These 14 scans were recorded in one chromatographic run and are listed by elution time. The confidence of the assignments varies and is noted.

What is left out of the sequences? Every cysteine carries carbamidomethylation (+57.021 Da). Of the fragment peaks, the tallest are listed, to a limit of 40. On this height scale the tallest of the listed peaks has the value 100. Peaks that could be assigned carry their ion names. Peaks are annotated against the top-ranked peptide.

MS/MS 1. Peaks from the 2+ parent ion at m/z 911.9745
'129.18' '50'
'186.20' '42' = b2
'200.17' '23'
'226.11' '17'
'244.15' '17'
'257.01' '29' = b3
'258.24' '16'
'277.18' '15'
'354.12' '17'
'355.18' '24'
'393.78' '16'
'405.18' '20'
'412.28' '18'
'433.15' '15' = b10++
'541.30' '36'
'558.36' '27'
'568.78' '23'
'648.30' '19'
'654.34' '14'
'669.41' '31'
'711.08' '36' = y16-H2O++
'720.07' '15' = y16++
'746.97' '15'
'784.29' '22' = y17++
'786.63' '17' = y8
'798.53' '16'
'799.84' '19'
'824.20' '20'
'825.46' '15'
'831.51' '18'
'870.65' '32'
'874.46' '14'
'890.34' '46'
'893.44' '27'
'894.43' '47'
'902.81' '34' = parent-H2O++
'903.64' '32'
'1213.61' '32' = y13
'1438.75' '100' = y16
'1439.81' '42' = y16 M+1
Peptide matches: {"[Carbamyl]-AAAKPGAPASATPAASPSTR": 0.30, "something unlisted": 0.70}

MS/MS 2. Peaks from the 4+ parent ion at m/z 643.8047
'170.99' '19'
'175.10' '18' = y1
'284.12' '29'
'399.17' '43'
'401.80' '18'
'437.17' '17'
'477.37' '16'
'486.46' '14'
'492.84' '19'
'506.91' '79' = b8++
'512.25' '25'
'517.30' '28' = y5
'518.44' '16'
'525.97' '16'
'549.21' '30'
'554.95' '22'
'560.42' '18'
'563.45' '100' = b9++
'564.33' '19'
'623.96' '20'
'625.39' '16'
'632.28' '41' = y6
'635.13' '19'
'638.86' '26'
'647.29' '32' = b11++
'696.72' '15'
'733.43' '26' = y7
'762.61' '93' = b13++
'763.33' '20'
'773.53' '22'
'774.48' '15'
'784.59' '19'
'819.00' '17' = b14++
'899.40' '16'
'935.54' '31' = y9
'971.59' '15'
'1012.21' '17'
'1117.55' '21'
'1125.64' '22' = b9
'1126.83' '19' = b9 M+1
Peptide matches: {"RVPEHYTELPADDLDSTDEAAAR isolated at M+1": 0.90}
Share of listed intensity explained: 47%
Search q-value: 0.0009
Residues the ladder does not order: R1-E8, P10-A11, D15-S16, E19-A22

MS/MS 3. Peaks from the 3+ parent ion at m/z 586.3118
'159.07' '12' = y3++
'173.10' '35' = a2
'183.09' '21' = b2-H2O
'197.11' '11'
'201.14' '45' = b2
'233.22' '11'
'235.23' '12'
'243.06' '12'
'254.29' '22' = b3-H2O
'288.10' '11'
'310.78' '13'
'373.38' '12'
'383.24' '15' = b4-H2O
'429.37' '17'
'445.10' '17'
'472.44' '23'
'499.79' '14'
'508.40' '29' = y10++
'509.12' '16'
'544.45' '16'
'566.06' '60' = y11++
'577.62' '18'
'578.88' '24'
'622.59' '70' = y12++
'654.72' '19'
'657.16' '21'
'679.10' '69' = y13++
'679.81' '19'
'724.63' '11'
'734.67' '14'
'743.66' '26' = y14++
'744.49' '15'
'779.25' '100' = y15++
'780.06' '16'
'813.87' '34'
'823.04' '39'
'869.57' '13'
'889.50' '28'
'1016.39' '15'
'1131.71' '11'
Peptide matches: {"LSAELLDAANNRGN[Deamidated]AVK": 0.50, "LSAELLDAANN[Deamidated]RGNAVK": 0.35, "LSAELLDAAN[Deamidated]NRGNAVK": 0.10}
Positional isomers that this scan does not fully resolve.

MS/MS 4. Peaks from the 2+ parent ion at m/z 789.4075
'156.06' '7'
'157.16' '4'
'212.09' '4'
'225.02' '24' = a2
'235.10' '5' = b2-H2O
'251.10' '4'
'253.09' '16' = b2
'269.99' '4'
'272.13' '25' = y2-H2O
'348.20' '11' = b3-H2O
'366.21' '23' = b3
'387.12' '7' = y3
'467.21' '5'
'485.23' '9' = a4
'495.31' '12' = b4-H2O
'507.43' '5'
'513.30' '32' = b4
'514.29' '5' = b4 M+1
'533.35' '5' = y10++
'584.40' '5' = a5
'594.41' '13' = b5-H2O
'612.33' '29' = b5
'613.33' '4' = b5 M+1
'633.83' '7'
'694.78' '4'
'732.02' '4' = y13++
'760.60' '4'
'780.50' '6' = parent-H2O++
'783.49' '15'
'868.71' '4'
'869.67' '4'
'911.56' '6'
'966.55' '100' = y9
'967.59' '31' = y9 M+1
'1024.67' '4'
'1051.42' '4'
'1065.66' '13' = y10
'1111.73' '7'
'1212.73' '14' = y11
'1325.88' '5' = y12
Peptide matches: {"N[Deamidated]HLFVPGPTNIPDR": 0.99}
Share of listed intensity explained: 81%
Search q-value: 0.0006
Residues the ladder does not order: P6-I11, P12-R14

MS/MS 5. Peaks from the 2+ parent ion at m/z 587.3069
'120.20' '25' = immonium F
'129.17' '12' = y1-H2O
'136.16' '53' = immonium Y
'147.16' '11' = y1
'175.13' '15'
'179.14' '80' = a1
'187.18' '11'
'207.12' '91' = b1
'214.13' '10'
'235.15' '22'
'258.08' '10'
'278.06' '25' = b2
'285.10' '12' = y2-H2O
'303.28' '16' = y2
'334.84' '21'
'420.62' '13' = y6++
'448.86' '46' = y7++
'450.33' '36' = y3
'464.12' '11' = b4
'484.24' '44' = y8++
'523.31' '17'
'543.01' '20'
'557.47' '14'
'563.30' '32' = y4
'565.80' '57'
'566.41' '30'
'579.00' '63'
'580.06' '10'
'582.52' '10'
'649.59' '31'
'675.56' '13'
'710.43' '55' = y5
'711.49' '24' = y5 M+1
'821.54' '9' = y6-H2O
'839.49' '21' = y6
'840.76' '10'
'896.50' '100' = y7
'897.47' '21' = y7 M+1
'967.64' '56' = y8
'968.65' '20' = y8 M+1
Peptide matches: {"[Carbamyl]-YAGEFIFRK": 0.90}
Share of listed intensity explained: 69%
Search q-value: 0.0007
Residues the ladder does not order: none

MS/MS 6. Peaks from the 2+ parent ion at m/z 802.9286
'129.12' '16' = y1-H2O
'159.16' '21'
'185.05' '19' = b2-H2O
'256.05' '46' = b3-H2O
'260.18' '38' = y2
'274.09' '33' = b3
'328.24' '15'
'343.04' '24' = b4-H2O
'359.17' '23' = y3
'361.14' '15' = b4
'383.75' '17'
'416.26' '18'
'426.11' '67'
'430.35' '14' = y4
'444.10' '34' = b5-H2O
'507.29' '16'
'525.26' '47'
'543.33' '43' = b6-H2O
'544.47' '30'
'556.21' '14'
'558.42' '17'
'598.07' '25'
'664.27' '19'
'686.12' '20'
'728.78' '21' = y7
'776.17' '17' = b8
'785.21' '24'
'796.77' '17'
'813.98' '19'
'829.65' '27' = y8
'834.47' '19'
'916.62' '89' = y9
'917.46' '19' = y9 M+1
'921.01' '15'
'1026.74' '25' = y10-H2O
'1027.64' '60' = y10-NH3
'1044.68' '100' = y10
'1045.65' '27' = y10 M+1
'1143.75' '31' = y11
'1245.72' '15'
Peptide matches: {"N[Deamidated]SASTVQSTLNAAVLK": 0.98}
Share of listed intensity explained: 62%
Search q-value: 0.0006
Residues the ladder does not order: N1-A3, L10-A12, L15-K16

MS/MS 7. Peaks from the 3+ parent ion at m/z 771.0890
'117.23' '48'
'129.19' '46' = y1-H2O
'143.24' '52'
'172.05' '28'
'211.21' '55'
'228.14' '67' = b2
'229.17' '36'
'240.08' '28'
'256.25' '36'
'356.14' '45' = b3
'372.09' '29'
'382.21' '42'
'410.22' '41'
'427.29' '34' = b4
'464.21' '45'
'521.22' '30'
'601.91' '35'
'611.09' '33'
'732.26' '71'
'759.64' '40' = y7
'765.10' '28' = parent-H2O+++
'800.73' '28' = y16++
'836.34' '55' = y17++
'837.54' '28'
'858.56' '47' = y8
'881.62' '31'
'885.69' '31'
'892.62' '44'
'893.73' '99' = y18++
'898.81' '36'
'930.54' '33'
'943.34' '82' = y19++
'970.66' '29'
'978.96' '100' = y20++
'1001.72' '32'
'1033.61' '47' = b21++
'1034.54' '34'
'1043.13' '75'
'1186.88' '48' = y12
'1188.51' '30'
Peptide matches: {"VQQAVDAGKLDAN[Deamidated]AAVTVEALVK": 0.50, "something unlisted": 0.50}

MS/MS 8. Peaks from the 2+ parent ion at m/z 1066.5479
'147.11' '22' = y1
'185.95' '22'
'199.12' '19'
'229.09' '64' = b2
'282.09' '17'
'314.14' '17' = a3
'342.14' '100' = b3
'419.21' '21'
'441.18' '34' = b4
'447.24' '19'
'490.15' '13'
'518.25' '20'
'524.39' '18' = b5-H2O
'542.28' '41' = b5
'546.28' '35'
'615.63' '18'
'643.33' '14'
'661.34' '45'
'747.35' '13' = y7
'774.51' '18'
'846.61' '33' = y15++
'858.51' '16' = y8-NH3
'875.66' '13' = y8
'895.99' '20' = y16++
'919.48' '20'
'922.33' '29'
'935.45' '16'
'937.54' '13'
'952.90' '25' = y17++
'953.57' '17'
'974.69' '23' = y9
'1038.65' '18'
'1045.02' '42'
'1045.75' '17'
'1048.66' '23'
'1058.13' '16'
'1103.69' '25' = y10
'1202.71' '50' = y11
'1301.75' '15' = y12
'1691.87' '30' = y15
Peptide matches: {"[Carbamyl]-GQIVTCEVVEVKDSGLEVK": 0.85, "something unlisted": 0.15}
Share of listed intensity explained: 54%
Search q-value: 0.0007
Residues the ladder does not order: G1-Q2, C6-E7, D13-V18

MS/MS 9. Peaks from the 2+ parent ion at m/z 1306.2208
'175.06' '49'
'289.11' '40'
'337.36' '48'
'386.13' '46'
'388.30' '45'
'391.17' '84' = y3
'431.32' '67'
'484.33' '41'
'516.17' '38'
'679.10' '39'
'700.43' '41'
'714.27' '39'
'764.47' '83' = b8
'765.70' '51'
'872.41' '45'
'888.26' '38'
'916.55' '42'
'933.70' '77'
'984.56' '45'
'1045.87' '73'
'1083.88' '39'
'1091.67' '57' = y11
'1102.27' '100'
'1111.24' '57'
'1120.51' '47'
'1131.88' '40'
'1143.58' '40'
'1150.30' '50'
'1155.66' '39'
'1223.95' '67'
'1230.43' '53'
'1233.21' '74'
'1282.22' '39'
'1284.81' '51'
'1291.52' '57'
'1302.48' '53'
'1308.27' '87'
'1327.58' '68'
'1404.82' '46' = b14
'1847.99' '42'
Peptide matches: {"KAIDAAGHPALLFVDGVSSIGSLPFK isolated at M+1": 0.30, "something unlisted": 0.70}

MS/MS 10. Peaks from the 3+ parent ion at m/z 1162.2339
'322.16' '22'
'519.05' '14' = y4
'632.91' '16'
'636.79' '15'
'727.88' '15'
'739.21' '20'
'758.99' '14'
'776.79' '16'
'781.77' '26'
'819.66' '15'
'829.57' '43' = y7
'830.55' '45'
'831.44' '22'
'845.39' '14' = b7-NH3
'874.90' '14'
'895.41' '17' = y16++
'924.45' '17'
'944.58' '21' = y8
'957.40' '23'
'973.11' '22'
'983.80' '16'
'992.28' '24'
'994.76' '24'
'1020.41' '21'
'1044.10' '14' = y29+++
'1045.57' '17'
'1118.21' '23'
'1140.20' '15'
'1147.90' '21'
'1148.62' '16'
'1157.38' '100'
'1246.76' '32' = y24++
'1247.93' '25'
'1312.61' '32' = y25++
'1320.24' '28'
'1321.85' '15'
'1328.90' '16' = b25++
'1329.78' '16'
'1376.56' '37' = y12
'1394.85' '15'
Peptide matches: {"[Carbamyl]-KLANYTQMGGGVVVFSLDGKGPYDDPNVGEWK": 0.25, "something unlisted": 0.75}

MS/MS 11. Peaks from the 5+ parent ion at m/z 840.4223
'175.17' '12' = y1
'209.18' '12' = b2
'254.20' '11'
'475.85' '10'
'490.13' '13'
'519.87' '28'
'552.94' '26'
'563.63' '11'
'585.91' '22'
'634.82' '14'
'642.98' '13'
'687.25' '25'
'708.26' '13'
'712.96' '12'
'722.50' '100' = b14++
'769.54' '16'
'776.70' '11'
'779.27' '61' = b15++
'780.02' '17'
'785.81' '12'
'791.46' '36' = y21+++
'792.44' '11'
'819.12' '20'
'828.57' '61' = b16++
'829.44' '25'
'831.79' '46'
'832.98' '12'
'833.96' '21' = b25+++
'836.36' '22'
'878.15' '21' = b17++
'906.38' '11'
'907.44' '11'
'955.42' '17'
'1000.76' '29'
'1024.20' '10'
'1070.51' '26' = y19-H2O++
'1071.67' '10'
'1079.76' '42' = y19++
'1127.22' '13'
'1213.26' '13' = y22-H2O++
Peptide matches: {"AHGSSLFTRGETQALVVATLGTGEDEQFIDALEGTYKER isolated at M+1": 0.90}
Share of listed intensity explained: 45%
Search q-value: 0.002
Residues the ladder does not order: A1-H2, G3-A14, T19-L20, G21-D25, E26-E38

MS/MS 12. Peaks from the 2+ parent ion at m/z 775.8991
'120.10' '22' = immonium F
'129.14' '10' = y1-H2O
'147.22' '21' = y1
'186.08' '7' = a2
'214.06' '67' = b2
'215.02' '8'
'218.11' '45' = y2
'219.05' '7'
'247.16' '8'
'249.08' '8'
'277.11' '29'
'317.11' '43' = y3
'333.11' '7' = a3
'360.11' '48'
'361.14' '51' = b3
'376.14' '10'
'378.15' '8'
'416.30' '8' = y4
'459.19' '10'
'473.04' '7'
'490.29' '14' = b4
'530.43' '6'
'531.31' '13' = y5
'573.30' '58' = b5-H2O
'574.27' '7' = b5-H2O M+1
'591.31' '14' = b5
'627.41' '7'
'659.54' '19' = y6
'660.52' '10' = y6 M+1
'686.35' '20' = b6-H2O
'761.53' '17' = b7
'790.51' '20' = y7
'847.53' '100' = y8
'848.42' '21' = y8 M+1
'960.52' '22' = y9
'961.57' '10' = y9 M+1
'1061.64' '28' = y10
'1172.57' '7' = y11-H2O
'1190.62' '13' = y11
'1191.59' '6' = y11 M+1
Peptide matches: {"[Carbamyl]-AVFETLGMQDVVAK": 0.90}
Share of listed intensity explained: 81%
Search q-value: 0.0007
Residues the ladder does not order: A1-V2

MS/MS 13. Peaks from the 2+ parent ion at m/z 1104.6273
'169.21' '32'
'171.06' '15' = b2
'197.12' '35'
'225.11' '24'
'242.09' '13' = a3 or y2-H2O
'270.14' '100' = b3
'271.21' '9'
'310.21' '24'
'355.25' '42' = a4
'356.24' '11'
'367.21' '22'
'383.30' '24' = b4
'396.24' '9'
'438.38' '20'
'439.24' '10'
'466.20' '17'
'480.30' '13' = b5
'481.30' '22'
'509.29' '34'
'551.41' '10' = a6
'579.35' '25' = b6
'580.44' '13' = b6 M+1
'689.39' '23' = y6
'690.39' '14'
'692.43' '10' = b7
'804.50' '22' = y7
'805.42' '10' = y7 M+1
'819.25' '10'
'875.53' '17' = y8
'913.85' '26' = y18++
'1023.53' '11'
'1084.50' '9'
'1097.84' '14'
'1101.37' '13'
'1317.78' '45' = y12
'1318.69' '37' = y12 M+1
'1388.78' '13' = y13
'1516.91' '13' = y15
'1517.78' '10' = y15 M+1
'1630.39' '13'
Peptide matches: {"IGVIPVIGAAPVFVAN[Deamidated]GEGWLK": 0.90}
Share of listed intensity explained: 58%
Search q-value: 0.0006
Residues the ladder does not order: I1-G2, G8-A9, P11-V14, G17-K22

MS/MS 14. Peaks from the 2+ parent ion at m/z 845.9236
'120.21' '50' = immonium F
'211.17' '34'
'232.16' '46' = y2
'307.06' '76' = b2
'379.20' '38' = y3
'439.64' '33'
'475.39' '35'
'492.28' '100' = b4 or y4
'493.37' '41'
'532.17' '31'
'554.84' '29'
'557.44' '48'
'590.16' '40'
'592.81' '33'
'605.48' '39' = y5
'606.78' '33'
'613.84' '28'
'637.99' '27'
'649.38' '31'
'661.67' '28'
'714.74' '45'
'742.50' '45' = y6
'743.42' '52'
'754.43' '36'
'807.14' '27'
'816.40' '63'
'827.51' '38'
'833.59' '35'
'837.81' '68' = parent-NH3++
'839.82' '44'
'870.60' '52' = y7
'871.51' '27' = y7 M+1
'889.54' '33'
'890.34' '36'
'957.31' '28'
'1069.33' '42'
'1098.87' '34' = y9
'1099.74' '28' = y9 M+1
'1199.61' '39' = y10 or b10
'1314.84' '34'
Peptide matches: {"[Formyl]-MFANTDLQHLLFGR": 0.55, "something unlisted": 0.45}

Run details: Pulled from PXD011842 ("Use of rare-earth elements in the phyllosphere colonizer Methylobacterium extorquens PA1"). The specimen is from Methylorubrum extorquens PA1. Sample conditions: strain: PA1; material: bacterial cells. Cleavage enzyme: trypsin. Fragment spectra were generated by HCD and measured on Orbitrap Fusion. The fragment scans are low resolution (about ±0.5 m/z).